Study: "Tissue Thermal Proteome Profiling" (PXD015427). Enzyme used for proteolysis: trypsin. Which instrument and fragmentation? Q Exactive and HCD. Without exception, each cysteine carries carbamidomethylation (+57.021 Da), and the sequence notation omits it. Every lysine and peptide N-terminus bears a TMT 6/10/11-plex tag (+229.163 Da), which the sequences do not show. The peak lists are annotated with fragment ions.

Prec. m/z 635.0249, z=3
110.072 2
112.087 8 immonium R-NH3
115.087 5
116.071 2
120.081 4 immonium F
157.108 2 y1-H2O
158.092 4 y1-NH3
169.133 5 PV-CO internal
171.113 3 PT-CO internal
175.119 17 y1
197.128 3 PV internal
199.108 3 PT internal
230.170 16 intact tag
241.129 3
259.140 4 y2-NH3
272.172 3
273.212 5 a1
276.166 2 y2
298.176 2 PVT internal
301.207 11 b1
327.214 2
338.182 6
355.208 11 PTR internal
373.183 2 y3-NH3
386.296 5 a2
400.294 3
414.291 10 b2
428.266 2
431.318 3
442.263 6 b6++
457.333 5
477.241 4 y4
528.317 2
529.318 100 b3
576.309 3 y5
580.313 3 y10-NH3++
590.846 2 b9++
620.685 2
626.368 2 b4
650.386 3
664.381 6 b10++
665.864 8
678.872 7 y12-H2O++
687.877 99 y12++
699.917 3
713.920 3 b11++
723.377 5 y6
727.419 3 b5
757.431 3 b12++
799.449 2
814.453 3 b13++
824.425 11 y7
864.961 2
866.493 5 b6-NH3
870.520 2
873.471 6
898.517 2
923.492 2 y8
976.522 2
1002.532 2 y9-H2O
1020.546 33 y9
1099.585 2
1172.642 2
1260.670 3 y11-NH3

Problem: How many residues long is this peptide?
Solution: 15 residues long.

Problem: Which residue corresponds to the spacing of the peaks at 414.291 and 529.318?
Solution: The peaks are 115.027 apart, matching aspartate (D) with residue mass 115.027.

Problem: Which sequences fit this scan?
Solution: ALDPTRPVTFVSNTR - secure